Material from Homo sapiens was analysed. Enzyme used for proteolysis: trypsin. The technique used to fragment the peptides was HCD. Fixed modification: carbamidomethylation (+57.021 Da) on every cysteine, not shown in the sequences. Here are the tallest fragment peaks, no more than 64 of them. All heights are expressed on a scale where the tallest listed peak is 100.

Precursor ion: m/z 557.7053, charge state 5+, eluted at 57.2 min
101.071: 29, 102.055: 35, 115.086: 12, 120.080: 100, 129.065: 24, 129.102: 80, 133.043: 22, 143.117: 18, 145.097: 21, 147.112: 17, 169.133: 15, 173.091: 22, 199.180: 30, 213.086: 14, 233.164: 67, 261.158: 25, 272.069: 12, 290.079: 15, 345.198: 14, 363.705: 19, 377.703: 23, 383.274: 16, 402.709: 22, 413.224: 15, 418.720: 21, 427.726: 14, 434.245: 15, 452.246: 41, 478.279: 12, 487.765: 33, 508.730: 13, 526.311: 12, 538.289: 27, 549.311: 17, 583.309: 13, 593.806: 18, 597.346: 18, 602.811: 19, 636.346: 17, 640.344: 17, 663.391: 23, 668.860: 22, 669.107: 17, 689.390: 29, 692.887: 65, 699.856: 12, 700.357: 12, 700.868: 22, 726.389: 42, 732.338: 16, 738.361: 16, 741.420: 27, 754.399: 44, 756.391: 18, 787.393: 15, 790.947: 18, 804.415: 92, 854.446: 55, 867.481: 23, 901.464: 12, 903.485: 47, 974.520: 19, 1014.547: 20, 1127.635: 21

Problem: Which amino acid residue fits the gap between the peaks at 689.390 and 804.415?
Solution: The spacing of 115.025 matches aspartate (D), whose residue mass is 115.027.

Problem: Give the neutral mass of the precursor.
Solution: Applying (m/z − 1.00728) × 5 yields 2783.490 Da.

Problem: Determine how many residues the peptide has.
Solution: Length: 25 residues.

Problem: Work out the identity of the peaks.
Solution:
- 147.112: y(1)
- 689.390: y(6)
- 345.198: y(6)^2
- 804.415: y(7)
- 402.709: y(7)^2
- 903.485: y(8)
- 452.246: y(8)^2
- 974.520: y(9)
- 487.765: y(9)^2
- 538.289: y(10)^2
- 602.811: y(11)^2
- 700.868: y(13)^2
- 383.274: b(3)
- 754.399: b(7)
- 377.703: b(7)^2
- 867.481: b(8)
- 434.245: b(8)^2
- 1014.547: b(9)
- 1127.635: b(10)
- 692.887: b(12)^2
- 741.420: b(13)^2
- 790.947: b(14)^2
- 129.102: y(1)-H2O
- 787.393: y(7)-NH3
- 593.806: y(11)-H2O^2
- 756.391: y(14)-H2O^2
- 199.180: a(2)
- 145.097: internal-TA-CO
- 173.091: internal-TA
- 233.164: internal-LF-CO
- 261.158: internal-LF
- 102.055: imm E
- 120.080: imm F
- 133.043: imm C(cam)

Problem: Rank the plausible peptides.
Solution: ILRPGGCLFLKEPVETAVDNNSKVK
Posterior probability: 0.99
Runners-up: -